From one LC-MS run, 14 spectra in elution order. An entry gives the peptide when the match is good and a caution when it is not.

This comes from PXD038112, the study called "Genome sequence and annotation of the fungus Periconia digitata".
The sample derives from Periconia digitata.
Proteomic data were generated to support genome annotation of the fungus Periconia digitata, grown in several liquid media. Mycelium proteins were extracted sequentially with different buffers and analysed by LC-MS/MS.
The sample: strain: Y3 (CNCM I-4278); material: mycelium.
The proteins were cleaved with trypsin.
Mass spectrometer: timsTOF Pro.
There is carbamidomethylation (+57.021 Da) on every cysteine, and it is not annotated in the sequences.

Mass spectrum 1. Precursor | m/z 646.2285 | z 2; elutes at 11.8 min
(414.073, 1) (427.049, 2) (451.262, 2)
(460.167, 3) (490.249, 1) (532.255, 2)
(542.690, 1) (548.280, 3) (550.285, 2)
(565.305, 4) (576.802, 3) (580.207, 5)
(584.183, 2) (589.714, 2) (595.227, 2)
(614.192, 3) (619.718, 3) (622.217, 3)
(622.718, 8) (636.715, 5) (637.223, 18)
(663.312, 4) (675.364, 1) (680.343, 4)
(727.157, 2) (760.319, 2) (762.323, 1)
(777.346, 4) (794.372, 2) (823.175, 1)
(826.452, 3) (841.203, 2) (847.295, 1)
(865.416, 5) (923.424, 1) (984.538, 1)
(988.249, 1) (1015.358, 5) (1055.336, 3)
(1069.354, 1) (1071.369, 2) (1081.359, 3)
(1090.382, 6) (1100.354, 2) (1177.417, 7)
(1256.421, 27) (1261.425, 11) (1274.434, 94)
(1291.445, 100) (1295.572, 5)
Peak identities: 451.262 = y3 +YIR, 565.305 = y4 +N, 680.343 = y5 +D, 794.372 = y6 +N, 865.416 = y7 +A, 427.049 = b4, 727.157 = b7 +AND, 841.203 = b8 +N, 548.280 = y4-NH3, 663.312 = y5-NH3, 777.346 = y6-NH3, 823.175 = b8-H2O, 637.223 = precursor-H2O++
Plausible peptides:
1. DSGNANDNYIR + an iron(III) ion in place of three protons (+52.911 Da) (site open) | tentative

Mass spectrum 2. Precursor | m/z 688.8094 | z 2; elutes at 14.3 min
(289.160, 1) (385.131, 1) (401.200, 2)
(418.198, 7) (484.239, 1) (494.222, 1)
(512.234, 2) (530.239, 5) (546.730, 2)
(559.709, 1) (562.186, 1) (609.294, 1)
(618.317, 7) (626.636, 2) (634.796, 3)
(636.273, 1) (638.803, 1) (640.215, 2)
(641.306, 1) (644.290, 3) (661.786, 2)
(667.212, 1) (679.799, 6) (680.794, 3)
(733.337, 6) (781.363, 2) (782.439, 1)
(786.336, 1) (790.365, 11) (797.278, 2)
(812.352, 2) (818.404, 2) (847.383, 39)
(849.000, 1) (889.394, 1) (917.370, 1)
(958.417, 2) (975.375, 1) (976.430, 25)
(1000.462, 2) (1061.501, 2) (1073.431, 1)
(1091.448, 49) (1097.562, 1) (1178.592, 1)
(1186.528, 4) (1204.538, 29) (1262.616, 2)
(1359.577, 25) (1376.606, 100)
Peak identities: 289.160 = y2 +NR, 418.198 = y3 +E, 618.317 = y5 +SI, 733.337 = y6 +D, 790.365 = y7 +G, 847.383 = y8 +G, 976.430 = y9 +E, 1091.448 = y10 +D, 1204.538 = y11 +I, 401.200 = b4, 530.239 = b5 +E, 644.290 = b7 +GG, 958.417 = y9-H2O, 1073.431 = y10-H2O, 1186.528 = y11-H2O, 512.234 = b5-H2O, 679.799 = precursor-H2O++
Plausible peptides:
1. TAIDEGGDSIENR | confident
Calculated mass: 1375.6216 Da | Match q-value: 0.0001 | Protein: NADH-quinone oxidoreductase subunit D domain-containing protein (PDIGIT_LOCUS1800, A0A9W4XQC2)

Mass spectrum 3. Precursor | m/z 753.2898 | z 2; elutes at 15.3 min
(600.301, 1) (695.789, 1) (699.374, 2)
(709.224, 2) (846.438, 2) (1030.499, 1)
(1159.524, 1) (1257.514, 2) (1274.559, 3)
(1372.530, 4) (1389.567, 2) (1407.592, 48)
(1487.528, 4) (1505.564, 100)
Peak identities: 600.301 = b5, 699.374 = b6 +V, 846.438 = b7 +F, 1257.514 = b10 +S(ph)DE, 1372.530 = b11 +D, 709.224 = y6-H3PO4, 1030.499 = b9-H3PO4, 1159.524 = b10-H3PO4, 1274.559 = b11-H3PO4, 1505.564 = precursor
Plausible peptides:
1. KRGEEVFS(ph)DEDD | fairly confident
Calculated mass: 1504.5719 Da | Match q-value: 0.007 | Protein: Elongation factor 3 (PDIGIT_LOCUS7130, A0A9W4UFS0)

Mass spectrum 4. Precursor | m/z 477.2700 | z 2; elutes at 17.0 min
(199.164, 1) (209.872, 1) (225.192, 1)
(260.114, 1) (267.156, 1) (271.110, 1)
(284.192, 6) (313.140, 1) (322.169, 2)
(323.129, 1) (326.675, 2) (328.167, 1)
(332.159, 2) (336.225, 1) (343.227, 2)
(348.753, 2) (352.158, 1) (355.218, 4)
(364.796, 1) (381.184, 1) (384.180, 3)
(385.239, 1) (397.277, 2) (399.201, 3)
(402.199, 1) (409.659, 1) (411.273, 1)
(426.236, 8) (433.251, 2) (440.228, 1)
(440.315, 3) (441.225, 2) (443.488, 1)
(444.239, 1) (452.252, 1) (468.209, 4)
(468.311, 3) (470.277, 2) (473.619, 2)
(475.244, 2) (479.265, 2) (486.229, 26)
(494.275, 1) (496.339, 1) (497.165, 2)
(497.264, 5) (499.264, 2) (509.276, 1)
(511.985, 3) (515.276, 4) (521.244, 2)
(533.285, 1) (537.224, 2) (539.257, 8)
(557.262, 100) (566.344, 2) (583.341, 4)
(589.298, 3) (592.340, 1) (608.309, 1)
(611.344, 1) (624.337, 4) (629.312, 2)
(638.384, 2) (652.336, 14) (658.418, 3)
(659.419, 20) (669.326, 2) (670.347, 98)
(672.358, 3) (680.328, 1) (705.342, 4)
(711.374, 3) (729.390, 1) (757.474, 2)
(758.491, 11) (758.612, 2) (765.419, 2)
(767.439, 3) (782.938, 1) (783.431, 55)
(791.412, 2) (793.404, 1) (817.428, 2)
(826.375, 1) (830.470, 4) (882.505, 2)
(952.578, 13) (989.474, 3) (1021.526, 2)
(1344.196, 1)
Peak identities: 328.167 = y3 +TAH, 399.201 = y4 +A, 486.229 = y5 +S, 557.262 = y6 +A, 670.347 = y7 +L, 783.431 = y8 +I, 882.505 = y9 +V, 284.192 = b3 +AVI, 397.277 = b4 +L, 468.311 = b5 +A, 381.184 = y4-H2O, 468.209 = y5-H2O, 539.257 = y6-H2O, 652.336 = y7-H2O, 326.675 = y7-H2O++, 765.419 = y8-H2O, 385.239 = ILAS internal
Plausible peptides:
1. AVILASATAH | confident
Calculated mass: 952.5342 Da | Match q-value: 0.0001 | Protein: BHLH domain-containing protein (PDIGIT_LOCUS12657, A0A9W4URL4)

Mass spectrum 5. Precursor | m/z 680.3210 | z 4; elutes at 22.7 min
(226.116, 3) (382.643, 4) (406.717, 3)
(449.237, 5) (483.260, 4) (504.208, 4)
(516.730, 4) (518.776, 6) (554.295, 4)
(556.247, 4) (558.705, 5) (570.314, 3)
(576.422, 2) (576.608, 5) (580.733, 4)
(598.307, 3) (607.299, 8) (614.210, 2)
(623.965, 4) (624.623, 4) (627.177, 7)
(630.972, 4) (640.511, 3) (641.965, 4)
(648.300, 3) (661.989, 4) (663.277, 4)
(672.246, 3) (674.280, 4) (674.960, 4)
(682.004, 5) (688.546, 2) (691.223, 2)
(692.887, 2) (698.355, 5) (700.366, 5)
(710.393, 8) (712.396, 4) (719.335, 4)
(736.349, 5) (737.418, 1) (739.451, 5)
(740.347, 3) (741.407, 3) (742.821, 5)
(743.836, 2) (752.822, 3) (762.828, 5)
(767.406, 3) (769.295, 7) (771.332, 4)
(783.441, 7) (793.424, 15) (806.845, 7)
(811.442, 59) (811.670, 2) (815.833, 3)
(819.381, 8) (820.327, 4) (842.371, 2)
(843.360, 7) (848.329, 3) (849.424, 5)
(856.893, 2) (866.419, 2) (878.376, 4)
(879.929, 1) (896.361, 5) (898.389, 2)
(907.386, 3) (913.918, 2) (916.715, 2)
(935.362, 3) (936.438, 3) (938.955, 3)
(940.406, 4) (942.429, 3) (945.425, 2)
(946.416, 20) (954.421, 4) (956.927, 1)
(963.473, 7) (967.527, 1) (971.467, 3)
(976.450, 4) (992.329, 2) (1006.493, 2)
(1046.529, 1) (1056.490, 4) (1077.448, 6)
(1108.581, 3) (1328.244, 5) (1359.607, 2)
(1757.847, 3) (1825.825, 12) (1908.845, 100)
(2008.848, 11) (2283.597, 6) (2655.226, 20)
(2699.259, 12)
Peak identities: 449.237 = y5, 607.299 = y7 +GT, 736.349 = y8 +E, 849.424 = y9 +I, 963.473 = y10 +N, 954.421 = y20++, 2008.848 = y21 +T, 710.393 = b7, 811.442 = b8 +T, 483.260 = b10++ +PG, 518.776 = b11++ +A, 554.295 = b12++ +A, 1056.490 = b21++, 945.425 = y20-H2O++, 793.424 = b8-H2O, 783.441 = a8, 226.116 = PGA internal
Plausible peptides:
1. ANRPSALTPGAAAPEAQVNIEGTGASSK with an iron(III) ion in place of three protons (+52.911 Da); the site is not settled | tentative

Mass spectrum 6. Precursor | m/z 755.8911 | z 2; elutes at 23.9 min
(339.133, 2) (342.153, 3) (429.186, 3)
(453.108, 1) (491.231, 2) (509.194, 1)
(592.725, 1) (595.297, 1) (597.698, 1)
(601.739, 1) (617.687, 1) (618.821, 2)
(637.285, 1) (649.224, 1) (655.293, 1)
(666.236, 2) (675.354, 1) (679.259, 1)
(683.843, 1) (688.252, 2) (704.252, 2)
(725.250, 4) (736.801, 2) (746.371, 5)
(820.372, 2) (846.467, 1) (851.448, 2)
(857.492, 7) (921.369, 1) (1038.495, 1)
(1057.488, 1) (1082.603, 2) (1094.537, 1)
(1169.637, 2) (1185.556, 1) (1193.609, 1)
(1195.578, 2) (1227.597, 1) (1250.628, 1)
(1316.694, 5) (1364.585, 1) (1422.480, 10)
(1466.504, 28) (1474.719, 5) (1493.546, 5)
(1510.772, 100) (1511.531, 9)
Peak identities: 857.492 = y8, 1082.603 = y11 +GPA, 1169.637 = y12 +S, 1316.694 = y13 +F, 342.153 = b3 +GHF, 429.186 = b4 +S, 491.231 = b10++, 1094.537 = b11 +L, 1193.609 = b12 +V, 1250.628 = b13 +G, 1510.772 = precursor
Plausible peptides:
1. GHFSGPAPVMLVGNK | fairly confident
Calculated mass: 1509.7762 Da | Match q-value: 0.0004 | Protein: Uncharacterized protein (PDIGIT_LOCUS8084, A0A9W4UGP8)

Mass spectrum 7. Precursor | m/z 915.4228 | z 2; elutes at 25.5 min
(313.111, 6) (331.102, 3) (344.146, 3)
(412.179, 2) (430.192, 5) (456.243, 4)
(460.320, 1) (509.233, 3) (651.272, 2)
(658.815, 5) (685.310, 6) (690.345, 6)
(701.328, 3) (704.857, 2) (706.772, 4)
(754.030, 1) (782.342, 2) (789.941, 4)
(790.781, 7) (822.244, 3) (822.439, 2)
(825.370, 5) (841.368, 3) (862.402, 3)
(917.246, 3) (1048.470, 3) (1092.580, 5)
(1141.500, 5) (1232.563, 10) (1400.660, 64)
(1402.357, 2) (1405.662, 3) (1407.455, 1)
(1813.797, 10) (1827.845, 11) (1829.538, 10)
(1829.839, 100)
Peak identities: 690.345 = y7, 862.402 = y9 +GD, 1048.470 = y10 +W, 1232.563 = y12 +SP, 1400.660 = y14 +PA, 430.192 = b4, 685.310 = b7 +PAS, 313.111 = b3-H2O, 412.179 = b4-H2O, 509.233 = b5-H2O, 1829.839 = precursor
Plausible peptides:
1. DNTVPASPWGDGAQSATR | fairly confident
Calculated mass: 1828.8340 Da | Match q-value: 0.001 | Protein: RNA-binding protein VTS1 (PDIGIT_LOCUS12148, A0A9W4UN38)

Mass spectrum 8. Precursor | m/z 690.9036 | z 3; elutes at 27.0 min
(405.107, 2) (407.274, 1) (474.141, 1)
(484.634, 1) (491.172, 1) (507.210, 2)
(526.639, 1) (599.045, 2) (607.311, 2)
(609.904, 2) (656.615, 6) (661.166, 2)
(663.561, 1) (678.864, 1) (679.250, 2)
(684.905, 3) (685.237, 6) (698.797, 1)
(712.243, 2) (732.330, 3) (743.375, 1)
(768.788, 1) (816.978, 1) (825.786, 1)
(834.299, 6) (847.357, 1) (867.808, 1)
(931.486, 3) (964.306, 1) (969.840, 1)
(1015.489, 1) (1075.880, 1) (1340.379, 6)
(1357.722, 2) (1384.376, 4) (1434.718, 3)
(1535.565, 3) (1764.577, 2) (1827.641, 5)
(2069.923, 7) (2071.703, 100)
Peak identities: 732.330 = y6, 1535.565 = y13, 405.107 = b3 +DEC, 1764.577 = b15, 969.840 = y16-NH3++, 684.905 = precursor-H2O+++, 685.237 = precursor-NH3+++
Plausible peptides:
1. DECMLFSNSSDPQAECK with an iron(III) ion in place of three protons (+52.911 Da) (unlocalised) | tentative

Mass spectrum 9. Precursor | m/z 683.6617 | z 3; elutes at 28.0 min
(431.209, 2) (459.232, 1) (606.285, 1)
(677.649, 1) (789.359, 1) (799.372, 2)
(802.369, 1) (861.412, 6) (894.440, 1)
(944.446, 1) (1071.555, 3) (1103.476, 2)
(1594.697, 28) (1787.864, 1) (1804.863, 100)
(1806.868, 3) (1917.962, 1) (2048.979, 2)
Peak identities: 606.285 = y5, 861.412 = y8 +GPT, 431.209 = y8++, 1071.555 = y10 +PI, 1804.863 = y16, 1917.962 = y17 +I, 789.359 = y14-NH3++, 1787.864 = y16-NH3, 2048.979 = precursor
Plausible peptides:
1. MIPIPEHCPIGPTNPYGR | tentative

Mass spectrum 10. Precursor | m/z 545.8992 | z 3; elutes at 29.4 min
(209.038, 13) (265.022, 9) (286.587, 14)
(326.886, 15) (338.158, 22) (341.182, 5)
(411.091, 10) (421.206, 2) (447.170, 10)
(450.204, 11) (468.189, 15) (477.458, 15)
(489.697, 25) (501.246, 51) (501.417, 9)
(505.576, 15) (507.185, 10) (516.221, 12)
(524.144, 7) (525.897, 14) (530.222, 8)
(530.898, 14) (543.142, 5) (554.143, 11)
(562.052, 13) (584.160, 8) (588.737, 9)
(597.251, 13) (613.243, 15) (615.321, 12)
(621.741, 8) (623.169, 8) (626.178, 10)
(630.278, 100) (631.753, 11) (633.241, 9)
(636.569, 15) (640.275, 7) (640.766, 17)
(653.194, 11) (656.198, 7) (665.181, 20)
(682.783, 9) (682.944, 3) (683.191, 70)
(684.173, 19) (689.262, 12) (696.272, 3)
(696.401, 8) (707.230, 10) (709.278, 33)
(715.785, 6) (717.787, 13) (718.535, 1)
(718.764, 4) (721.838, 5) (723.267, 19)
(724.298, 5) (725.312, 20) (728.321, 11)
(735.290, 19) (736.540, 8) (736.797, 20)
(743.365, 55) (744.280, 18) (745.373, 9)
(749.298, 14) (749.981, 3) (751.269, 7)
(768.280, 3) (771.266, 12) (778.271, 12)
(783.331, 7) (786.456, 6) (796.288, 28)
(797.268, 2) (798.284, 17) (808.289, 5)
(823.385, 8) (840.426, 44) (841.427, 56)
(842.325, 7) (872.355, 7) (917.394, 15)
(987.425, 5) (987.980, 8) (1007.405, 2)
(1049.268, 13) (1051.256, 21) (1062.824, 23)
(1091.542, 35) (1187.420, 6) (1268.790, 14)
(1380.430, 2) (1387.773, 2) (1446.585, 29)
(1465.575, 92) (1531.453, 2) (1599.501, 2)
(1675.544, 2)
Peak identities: 501.246 = y3 +YYR, 683.191 = y4 +E(fe), 796.288 = y5 +L, 447.170 = y6++ +P, 1465.575 = y12, 630.278 = b7, 743.365 = b8 +I, 840.426 = b9 +P, 665.181 = y4-H2O, 778.271 = y5-H2O, 631.753 = y10-NH3++, 696.272 = y11-NH3++, 724.298 = y12-H2O++
Plausible peptides:
1. AVGESGEIPLEYYR with an iron(III) ion in place of three protons (+52.911 Da); the site is not settled | tentative

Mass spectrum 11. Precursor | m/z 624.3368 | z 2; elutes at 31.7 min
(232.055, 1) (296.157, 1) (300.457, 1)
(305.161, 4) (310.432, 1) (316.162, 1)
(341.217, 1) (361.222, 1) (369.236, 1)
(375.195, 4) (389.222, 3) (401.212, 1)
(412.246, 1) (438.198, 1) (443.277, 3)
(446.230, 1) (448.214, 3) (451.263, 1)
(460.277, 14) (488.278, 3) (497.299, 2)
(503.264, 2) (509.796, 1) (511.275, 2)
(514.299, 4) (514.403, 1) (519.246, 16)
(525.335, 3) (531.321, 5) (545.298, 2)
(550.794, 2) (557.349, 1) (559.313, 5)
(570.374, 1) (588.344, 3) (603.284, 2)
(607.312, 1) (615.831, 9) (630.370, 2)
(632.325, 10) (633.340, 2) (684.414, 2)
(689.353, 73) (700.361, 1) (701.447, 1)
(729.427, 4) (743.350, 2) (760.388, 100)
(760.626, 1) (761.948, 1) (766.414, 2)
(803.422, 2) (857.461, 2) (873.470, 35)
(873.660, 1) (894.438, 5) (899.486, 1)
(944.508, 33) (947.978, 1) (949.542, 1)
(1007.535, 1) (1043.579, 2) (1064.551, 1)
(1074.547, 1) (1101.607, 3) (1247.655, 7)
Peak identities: 448.214 = y4, 519.246 = y5 +A, 632.325 = y6 +L, 689.353 = y7 +G, 760.388 = y8 +A, 873.470 = y9 +L, 944.508 = y10 +A, 1043.579 = y11 +V, 550.794 = y12++ +G, 375.195 = b4, 488.278 = b5 +L, 559.313 = b6 +A, 729.427 = b8 +GL, 743.350 = y8-NH3, 531.321 = a6, 615.831 = precursor-NH3++, 1247.655 = precursor, 341.217 = GVAL internal
Plausible peptides:
1. FGVALAGLASDAR | confident
Calculated mass: 1246.6670 Da | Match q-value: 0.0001 | Protein: Proteasome subunit alpha type (PDIGIT_LOCUS4016, A0A9W4XSC1)

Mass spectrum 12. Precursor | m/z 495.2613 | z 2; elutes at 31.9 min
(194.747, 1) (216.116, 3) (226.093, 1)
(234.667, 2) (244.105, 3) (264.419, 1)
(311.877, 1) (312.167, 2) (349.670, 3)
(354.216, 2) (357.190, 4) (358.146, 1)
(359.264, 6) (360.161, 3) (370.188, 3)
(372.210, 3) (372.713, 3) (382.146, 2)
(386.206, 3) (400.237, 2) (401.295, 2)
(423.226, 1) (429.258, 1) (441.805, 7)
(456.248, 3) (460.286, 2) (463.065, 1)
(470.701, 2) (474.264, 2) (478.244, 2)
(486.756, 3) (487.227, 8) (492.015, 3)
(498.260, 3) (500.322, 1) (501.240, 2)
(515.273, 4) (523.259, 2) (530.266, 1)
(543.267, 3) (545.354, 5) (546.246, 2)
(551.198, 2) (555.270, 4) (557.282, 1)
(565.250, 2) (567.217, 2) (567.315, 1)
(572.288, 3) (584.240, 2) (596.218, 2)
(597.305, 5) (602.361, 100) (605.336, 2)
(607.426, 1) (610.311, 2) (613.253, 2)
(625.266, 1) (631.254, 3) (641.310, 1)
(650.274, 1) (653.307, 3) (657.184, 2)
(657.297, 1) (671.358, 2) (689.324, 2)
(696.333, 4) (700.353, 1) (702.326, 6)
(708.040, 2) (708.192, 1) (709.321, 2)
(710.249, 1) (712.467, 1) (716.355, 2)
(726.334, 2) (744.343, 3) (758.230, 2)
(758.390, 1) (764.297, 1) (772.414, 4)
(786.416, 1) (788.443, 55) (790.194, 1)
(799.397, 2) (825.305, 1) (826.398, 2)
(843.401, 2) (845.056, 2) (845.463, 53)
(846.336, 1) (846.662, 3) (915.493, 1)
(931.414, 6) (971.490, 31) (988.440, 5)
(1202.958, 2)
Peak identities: 359.264 = y3 +LVK, 602.361 = y5 +GW, 788.443 = y6 +W, 845.463 = y7 +G, 631.254 = b6, 744.343 = b7 +L, 843.401 = b8 +V, 386.206 = y6-NH3++, 613.253 = b6-H2O, 726.334 = b7-H2O, 486.756 = precursor-NH3++, 244.105 = GW internal, 357.190 = GWL internal, 543.267 = WGWL internal
Plausible peptides:
1. GSGWGWLVK | confident
Calculated mass: 988.5131 Da | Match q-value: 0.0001 | Protein: Superoxide dismutase (PDIGIT_LOCUS9213, A0A9W4UK25)

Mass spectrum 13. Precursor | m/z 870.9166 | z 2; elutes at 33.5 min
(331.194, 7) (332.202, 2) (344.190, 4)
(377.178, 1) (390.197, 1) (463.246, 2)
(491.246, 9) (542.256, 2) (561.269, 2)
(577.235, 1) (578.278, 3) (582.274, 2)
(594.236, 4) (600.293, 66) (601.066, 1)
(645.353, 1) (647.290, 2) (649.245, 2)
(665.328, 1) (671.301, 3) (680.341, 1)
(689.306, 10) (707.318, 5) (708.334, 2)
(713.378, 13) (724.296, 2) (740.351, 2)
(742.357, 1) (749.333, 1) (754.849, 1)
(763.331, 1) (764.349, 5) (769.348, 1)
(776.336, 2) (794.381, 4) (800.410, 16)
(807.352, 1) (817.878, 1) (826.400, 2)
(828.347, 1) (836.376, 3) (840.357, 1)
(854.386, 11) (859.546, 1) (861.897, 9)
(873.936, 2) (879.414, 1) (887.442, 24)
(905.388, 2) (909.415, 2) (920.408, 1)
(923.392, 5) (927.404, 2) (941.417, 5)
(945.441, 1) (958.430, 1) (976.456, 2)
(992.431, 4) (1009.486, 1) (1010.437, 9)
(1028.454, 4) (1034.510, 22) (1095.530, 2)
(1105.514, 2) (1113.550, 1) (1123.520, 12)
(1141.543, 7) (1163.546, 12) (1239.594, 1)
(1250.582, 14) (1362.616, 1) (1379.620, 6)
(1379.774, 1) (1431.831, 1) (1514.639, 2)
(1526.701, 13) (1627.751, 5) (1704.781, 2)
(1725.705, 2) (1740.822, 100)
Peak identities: 331.194 = y3 +PSK, 600.293 = y6 +PGD, 713.378 = y7 +L, 800.410 = y8 +S, 887.442 = y9 +S, 1034.510 = y10 +F, 1163.546 = y11 +E, 582.274 = y11++, 1250.582 = y12 +S, 1379.620 = y13 +E, 1526.701 = y14 +F, 1627.751 = y15 +T, 491.246 = b4, 578.278 = b5 +S, 707.318 = b6 +E, 854.386 = b7 +F, 941.417 = b8 +S, 1028.454 = b9 +S, 1141.543 = b10 +L, 754.849 = y14-H2O++, 344.190 = b3-H2O, 689.306 = b6-H2O, 836.376 = b7-H2O, 1010.437 = b9-H2O, 1123.520 = b10-H2O, 861.897 = precursor-H2O++, 1740.822 = precursor
Plausible peptides:
1. LTFESEFSSLPGDPSK | confident
Calculated mass: 1739.8254 Da | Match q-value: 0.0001 | Protein: Elongation factor 1-beta (PDIGIT_LOCUS971, A0A9W4U0U8)

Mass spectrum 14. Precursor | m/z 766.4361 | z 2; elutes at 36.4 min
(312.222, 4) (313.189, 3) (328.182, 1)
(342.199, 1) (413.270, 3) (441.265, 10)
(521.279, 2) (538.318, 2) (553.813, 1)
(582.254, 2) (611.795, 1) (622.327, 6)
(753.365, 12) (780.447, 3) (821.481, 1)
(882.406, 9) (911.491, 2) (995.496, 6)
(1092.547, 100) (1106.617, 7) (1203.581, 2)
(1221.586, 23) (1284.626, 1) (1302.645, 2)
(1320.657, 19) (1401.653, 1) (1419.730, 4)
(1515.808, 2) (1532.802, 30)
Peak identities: 821.481 = y8, 1106.617 = y11 +PST, 553.813 = y11++, 313.189 = b3 +VNV
Plausible peptides:
1. VNVLPSTPVIALTAH | tentative